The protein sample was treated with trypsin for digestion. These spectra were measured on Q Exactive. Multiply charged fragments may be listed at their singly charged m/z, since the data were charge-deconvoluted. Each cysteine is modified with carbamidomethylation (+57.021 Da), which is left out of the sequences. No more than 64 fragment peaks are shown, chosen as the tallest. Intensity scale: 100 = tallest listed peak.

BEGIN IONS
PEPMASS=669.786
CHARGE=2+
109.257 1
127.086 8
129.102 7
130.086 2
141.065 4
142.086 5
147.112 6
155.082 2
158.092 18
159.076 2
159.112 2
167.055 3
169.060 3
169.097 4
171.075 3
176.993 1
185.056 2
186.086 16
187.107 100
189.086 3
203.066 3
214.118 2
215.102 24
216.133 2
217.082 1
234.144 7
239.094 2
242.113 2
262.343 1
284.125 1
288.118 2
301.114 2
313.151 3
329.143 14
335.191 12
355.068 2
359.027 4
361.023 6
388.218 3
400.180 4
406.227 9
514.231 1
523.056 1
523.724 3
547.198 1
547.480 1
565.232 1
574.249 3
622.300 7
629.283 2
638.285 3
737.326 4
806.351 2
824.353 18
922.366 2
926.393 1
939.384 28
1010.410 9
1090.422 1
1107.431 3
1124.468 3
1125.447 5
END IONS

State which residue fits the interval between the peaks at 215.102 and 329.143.
For a gap of 114.041, the match is asparagine (N), with residue mass 114.043.

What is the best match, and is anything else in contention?
1. DVNADSDSEATSK: 0.99

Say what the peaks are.
a2+: 187.107
y9+: 939.384
b2+: 215.102
int NA-CO: 158.092
y8+: 824.353
int NA: 186.086
b3+: 329.143
y3+: 335.191
y10+: 1010.410
y4+: 406.227
y2+: 234.144
y1-H2O+: 129.102
y6+: 622.300
y1+: 147.112
y7+: 737.326
b4+: 400.180
int TS: 189.086
y11+: 1124.468
y4-H2O+: 388.218
int DS: 203.066
y11-NH3+: 1107.431
int TS-H2O: 171.075
y8-H2O+: 806.351
int NAD: 301.114
y9-NH3+: 922.366
int VN: 214.118
y2-H2O+: 216.133
int DS-H2O: 185.056
y1-NH3+: 130.086
int SEA: 288.118
int SE: 217.082

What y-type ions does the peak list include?
y1, y2, y3, y4, y6, y7, y8, y9, y10 and y11.

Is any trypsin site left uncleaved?
It has none.